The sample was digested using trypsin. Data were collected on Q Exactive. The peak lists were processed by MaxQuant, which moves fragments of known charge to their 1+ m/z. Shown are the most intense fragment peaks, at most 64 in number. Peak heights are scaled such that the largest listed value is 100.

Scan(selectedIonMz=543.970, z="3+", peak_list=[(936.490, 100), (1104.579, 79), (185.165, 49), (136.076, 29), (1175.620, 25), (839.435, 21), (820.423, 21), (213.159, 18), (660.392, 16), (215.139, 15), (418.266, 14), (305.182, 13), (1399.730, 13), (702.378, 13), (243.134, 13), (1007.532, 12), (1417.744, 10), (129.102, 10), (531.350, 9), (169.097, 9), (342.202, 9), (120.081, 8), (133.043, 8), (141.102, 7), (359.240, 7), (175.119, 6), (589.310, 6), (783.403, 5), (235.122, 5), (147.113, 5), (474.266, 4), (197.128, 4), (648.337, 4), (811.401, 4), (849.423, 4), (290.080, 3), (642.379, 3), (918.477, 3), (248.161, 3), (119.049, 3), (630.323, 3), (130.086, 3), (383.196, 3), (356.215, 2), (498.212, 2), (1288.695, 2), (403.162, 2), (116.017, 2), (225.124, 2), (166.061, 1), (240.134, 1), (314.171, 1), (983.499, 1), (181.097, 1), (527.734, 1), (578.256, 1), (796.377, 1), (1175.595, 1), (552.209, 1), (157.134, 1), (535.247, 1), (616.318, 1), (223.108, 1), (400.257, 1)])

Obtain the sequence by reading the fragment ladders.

The precursor's neutral mass is 1628.888 Da, given m/z 543.970 and charge 3+.

y ladder, starting at 19.018 for water plus a proton, read from the C-terminus:
y1 175.119: +156.101 = R
y3 359.240: +184.121 = a gap that may be A + L/I (this step gives no order)
y4 474.266: +115.026 = D
y6 702.378: +228.112 = a gap that may be D + L/I, or E + V, or M + P (this step gives no order)
y7 839.435: +137.057 = H
y8 936.490: +97.055 = P
y9 1007.532: +71.042 = A
y10 1104.579: +97.047 = P
y11 1175.620: +71.041 = A
y12 1288.695: +113.075 = L/I
y13 1417.744: +129.049 = E
From the final y ion to the whole peptide (MH+): 212.15 = a gap that may be L/I + V (this step gives no order)

Reading the b ions from the N-terminus, with a proton (1.007) as the start:
b2 213.159: +212.152 = a gap that may be L/I + V (this step gives no order)
b3 342.202: +129.043 = E

Result: [212.152 Da]ELAPAPH[228.112 Da]D[184.121 Da]R, incomplete where a mass is shown. Each L may be isoleucine.

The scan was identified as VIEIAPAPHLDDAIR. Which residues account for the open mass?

The gap of 212.152 is VI, calculated 212.152.
The gap of 228.112 is LD, calculated 228.111.
The gap of 184.121 is AI, calculated 184.121.
Peptide mass: 1628.889 Da (calculated).

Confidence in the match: secure, 99%
Peak labels:
| m/z | ion |
|---|---|
| 141.102 | internal-AP-CO |
| 169.097 | internal-AP |
| 175.119 | y1 |
| 185.165 | a2 |
| 213.159 | b2 |
| 215.139 | internal-IE-CO |
| 225.124 | internal-IE-H2O |
| 240.134 | internal-APA |
| 243.134 | internal-IE |
| 314.171 | internal-EIA |
| 342.202 | b3 |
| 356.215 | internal-IEI |
| 359.240 | y3 |
| 474.266 | y4 |
| 578.256 | internal-PHLDD |
| 702.378 | y6 |
| 839.435 | y7 |
| 918.477 | y8-H2O |
| 936.490 | y8 |
| 1007.532 | y9 |
| 1104.579 | y10 |
| 1175.620 | y11 |
| 1288.695 | y12 |
| 1399.730 | y13-H2O |
| 1417.744 | y13 |